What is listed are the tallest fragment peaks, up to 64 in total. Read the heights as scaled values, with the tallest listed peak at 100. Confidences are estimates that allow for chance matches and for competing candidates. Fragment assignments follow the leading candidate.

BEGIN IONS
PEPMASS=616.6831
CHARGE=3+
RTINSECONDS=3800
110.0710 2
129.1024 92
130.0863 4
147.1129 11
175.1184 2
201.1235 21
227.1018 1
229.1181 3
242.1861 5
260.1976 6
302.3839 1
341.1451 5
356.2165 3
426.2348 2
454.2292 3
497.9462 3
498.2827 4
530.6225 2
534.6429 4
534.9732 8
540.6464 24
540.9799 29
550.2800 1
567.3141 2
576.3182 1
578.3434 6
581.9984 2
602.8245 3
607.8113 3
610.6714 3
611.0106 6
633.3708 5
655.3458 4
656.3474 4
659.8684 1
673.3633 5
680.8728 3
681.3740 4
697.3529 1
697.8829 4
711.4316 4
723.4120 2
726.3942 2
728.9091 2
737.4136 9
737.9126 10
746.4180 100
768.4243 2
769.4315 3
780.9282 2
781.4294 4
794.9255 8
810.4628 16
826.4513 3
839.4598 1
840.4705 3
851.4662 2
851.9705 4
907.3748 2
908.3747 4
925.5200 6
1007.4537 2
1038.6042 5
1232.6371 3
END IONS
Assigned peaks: y13++ = 746.4180; y1-H2O = 129.1024; y14+++ 13C = 540.9799; y14+++ = 540.6464; a2 = 201.1235; y14++ = 810.4628; y1 = 147.1129; y13-H2O++ 13C = 737.9126; y13-H2O++ = 737.4136; b14++ = 794.9255; y2 = 260.1976; y15+++ = 578.3434; prec-NH3+++ = 611.0106; y8 = 925.5200; y2-H2O = 242.1861; y11++ = 633.3708; int. PEN = 341.1451; y9 = 1038.6042; y1-NH3 = 130.0863; b12++ = 697.8829; y13+++ 13C = 498.2827; y6 = 711.4316; b15++ 13C = 851.9705; y6++ = 356.2165; int. PENI = 454.2292; b2 = 229.1181; y7 = 826.4513; y13+++ = 497.9462; imm(H) = 110.0710; b15++ = 851.4662; int. PENIL = 567.3141; b13++ = 726.3942; b6 = 697.3529; int. PE = 227.1018
Potential peptides: {"DIKPENILVDRTGHIK": "confident, 99%"}
Modified residues: none; Monoisotopic mass: 1847.0265 Da; Precursor error: +0.5 ppm; Bonds covered: 13 of 15; Protein match: Citron Rho-interacting kinase (CIT, O14578); Residues: 221-236; Taxon: Homo sapiens; Neutral mass: 1847.027 Da

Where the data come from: Taxonomy: Homo sapiens. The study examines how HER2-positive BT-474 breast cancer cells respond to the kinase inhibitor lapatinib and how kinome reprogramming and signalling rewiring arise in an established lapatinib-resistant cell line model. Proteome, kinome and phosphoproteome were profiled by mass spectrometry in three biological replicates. Experimental condition: material: cultured breast cancer cells. Protease: trypsin. The fragmentation method was HCD.